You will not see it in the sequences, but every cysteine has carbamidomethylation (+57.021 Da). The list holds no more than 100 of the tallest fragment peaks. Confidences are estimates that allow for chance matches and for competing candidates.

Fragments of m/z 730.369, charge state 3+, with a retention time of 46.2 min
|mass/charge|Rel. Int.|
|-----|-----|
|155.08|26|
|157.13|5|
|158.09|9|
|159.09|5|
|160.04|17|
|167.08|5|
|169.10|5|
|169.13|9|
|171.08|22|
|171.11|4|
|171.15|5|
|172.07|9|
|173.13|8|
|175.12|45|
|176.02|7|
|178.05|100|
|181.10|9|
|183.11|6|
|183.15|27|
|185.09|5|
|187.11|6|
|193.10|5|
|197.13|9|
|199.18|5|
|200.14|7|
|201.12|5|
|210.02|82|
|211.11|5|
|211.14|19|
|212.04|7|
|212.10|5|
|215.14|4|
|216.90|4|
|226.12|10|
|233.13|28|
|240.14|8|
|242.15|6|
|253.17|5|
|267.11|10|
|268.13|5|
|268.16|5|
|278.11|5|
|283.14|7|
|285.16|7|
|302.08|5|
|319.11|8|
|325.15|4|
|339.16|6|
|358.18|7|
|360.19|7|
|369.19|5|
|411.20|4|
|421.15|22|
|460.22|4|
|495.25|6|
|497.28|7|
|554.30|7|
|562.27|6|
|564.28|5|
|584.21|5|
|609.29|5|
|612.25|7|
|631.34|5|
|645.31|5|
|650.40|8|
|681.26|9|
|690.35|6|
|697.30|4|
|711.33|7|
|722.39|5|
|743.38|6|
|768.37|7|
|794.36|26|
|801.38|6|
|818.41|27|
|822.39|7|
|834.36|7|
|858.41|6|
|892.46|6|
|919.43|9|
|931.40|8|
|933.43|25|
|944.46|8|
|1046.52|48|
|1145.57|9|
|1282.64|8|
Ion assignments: 175.12 y1 +R, 690.35 y6, 818.41 y7 +Q, 933.43 y8 +D, 1046.52 y9 +L, 1282.64 y11 +HV, 211.14 b2 +IP, 794.36 b6, 158.09 y1-17, 801.38 y7-17, 183.15 a2, 358.18 int(PPY), 421.15 int(PYC), 584.21 int(PYCY), 697.30 int(PYCYI), 834.36 int(PYCYIH)
ID: IPPYCYIHVLDQNSNISR
Conf.: 90%
Calculated mass: 2188.0735 Da; Explained intensity: 30%; Bond coverage: 8 of 17; Precursor neutral mass: 2188.085 Da; Order taken from the database: I1-P2, P3-Y6, H8-V9, N13-S17

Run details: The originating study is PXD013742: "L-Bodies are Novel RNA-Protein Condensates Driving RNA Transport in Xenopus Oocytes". The sample was taken from Xenopus laevis. Sample details: material: oocyte lysate, cross-linked, size-exclusion void-volume fractions; time: stage II oocyte; treatment: control IgG immunoprecipitation. Digestion of the proteins employed trypsin. Acquired on Q Exactive.